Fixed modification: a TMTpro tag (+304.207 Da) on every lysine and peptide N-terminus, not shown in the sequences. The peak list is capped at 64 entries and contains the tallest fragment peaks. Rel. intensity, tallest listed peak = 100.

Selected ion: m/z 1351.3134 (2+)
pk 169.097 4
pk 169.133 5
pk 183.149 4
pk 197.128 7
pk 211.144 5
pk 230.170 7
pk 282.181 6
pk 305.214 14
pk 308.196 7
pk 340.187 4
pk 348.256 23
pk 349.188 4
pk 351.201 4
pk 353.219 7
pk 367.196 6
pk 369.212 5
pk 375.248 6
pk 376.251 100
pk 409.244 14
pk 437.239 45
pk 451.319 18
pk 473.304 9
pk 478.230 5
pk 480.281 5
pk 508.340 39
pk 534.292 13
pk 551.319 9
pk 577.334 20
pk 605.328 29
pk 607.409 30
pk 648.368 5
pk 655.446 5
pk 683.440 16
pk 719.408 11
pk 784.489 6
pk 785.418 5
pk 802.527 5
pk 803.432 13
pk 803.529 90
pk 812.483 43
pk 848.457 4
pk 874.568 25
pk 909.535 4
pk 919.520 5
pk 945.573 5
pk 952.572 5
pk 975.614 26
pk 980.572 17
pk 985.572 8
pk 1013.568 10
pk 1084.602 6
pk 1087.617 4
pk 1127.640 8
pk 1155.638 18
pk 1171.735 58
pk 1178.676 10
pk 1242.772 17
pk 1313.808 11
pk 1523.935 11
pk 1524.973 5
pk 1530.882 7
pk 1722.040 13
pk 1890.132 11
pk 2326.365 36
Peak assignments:
- 451.319: y(1)+ +K
- 508.340: y(2)+ +G
- 607.409: y(3)+ +V
- 803.529: y(5)+ +PV
- 874.568: y(6)+ +A
- 975.614: y(7)+ +T
- 1171.735: y(9)+ +PV
- 1242.772: y(10)+ +A
- 1313.808: y(11)+ +A
- 1523.935: y(13)+ +PI
- 1722.040: y(15)+ +PT
- 1890.132: y(17)+ +PA
- 945.573: y(17)++
- 2326.365: y(21)+
- 376.251: b(1)+ +A
- 473.304: b(2)+ +P
- 683.440: b(4)+ +PI
- 812.483: b(5)+ +E
- 909.535: b(6)+ +P
- 980.572: b(7)+ +A
- 1178.676: b(9)+ +PT
- 1530.882: b(13)+
- 348.256: a(1)+
- 655.446: a(4)+
- 784.489: a(5)+
- 952.572: a(7)+
- 169.097: PA internal
- 169.133: PV-CO internal
- 183.149: PI-CO internal
- 197.128: PV internal
- 211.144: PI internal
- 282.181: PIA internal
- 308.196: PPI internal
- 340.187: PIE internal
- 353.219: PIAA internal
- 367.196: PAPT internal
- 369.212: APVT internal
- 409.244: PTPI internal
- 437.239: PPIE internal
- 480.281: PTPIA internal
- 534.292: PPIEP internal
- 551.319: PTPIAA internal
- 577.334: PAPTPI internal
- 605.328: PPIEPA internal
- 305.214: whole tag
ID: APPIEPAPTPIAAPVTAPVVGK
How sure: 0.99
Lower-ranked matches: none
Calculated mass: 2700.6075 Da
Explained intensity: 87%
Protein match: Titin (Ttn, A2ASS6)
Protein positions: 12824-12845
Taxon: Mus musculus
Measured neutral mass: 2700.612 Da
Order not fixed by the main ion series: P3-I4, P8-T9, P10-I11, P14-V15, P18-V19

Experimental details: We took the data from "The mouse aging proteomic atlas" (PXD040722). The sample was taken from Mus musculus. Sample conditions: strain: C57BL/6J; genotype: wild type; mixed in run: ages 6, 15, 24 and 30 months. Peptides were generated by digestion with trypsin. The spectra were recorded on Orbitrap Fusion Lumos.